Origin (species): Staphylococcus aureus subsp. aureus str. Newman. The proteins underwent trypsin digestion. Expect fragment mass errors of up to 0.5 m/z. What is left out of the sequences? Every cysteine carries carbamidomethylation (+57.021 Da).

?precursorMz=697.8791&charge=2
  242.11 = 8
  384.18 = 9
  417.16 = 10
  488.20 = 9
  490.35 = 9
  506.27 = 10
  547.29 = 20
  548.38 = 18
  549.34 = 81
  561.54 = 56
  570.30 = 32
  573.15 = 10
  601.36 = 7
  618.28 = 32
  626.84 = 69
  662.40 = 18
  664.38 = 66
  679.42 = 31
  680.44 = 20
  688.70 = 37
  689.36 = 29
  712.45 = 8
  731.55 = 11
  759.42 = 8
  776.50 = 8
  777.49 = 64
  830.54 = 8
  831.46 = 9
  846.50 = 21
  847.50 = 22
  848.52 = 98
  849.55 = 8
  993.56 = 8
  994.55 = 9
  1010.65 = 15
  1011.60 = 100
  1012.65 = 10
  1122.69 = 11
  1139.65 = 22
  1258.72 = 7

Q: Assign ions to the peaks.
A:
| m/z | ion |
|---|---|
| 549.34 | y4 |
| 664.38 | y5 +D |
| 777.49 | y6 +I |
| 848.52 | y7 +A |
| 1011.60 | y8 +Y |
| 506.27 | y8++ |
| 1139.65 | y9 +Q |
| 570.30 | y9++ |
| 626.84 | y10++ +I |
| 662.40 | y11++ +A |
| 384.18 | b4 |
| 547.29 | b5 +Y |
| 618.28 | b6 +A |
| 731.55 | b7 +I |
| 846.50 | b8 +D |
| 759.42 | y6-H2O |
| 830.54 | y7-H2O |
| 831.46 | y7-NH3 |
| 993.56 | y8-H2O |
| 994.55 | y8-NH3 |
| 1122.69 | y9-NH3 |
| 561.54 | y9-H2O++ |
| 601.36 | b6-NH3 |
| 688.70 | precursor-H2O++ |
| 849.55 | y7 M+1 |
| 1012.65 | y8 M+1 |

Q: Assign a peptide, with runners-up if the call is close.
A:
- AAIQYAIDNNR[Label:13C(6)15N(4)]K[Label:13C(6)15N(2)] (99%)